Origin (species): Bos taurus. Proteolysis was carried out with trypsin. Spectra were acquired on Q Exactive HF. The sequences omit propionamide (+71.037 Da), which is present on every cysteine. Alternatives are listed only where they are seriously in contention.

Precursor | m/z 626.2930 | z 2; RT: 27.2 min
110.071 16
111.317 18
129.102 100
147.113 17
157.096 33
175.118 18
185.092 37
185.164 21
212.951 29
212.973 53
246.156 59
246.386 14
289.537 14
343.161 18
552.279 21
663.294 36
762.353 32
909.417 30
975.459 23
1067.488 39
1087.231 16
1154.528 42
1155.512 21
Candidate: PSGTFVQCDAR
ID confidence: 99%
Elemental formula: C52H82N16O18S
Theoretical neutral mass: 1250.5714 Da
Explained intensity: 49%
Bonds covered: 7 of 10
Species: Bos taurus
Observed mass: 1250.571 Da
Assignments: {"157.096": "a(2)", "175.118": "y(1)", "185.092": "b(2)", "246.156": "y(2)", "343.161": "b(4)", "663.294": "y(5)", "762.353": "y(6)", "909.417": "y(7)", "1067.488": "y(9)", "1154.528": "y(10)"}